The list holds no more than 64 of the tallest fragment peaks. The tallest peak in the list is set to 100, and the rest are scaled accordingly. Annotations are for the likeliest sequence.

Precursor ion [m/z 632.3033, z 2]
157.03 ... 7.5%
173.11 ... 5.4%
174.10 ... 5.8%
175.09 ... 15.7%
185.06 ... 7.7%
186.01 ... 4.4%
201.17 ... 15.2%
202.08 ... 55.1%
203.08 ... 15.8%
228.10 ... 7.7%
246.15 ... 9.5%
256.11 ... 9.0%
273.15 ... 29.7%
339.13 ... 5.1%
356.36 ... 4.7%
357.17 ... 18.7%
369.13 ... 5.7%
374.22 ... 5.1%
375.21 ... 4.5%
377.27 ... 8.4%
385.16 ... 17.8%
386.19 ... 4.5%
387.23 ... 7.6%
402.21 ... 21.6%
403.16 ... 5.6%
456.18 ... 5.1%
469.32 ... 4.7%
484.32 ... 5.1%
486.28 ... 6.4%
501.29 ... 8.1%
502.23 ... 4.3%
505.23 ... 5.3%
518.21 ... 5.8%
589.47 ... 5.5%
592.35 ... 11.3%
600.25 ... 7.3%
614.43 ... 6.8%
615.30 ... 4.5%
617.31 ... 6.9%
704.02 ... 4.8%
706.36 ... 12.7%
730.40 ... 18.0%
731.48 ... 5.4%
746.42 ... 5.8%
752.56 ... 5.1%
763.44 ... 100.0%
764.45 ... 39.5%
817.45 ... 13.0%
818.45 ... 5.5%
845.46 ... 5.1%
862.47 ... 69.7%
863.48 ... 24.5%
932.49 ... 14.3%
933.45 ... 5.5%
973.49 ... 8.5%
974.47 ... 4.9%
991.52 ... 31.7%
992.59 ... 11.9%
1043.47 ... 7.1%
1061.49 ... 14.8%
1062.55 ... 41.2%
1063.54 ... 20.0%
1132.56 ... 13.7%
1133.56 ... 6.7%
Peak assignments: 246.15 is y2, 377.27 is y3, 505.23 is y4, 592.35 is y5, 706.36 is y6, 763.44 is y7, 862.47 is y8, 991.52 is y9, 1062.55 is y10, 202.08 is b2, 273.15 is b3, 402.21 is b4, 501.29 is b5, 228.10 is y2-H2O, 746.42 is y7-NH3, 845.46 is y8-NH3, 973.49 is y9-H2O, 185.06 is b2-NH3, 256.11 is b3-NH3, 385.16 is b4-NH3, 484.32 is b5-NH3, 174.10 is a2, 374.22 is a4, 386.19 is b4-NH3 iso1, 403.16 is b4 iso1, 764.45 is y7 iso1, 863.48 is y8 iso1, 992.59 is y9 iso1, 1063.54 is y10 iso1
Peptide call: SNAEVGNSQMVK
Estimated probability: 0.99
Lower-ranked matches: none close
Modified residues: none
Precursor error: -0.4 ppm
Share of listed intensity explained: 67%
Bond coverage: 9 of 11
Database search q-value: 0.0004
Measured neutral mass: 1262.592 Da
Order not fixed by the main ion series: S1-N2, V11-K12

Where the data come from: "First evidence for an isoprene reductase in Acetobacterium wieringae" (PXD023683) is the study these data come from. Sample conditions: organism: enrichment culture (Acetobacterium wieringae and Comamonas sp.); material: cells; medium: H2/bicarbonate minimal medium; treatment: no isoprene; time: 10 days. Proteins were subjected to digestion with trypsin. Instrument and fragmentation method: Orbitrap Fusion Lumos, HCD. Low-resolution MS/MS; allow 0.5 m/z on fragment masses.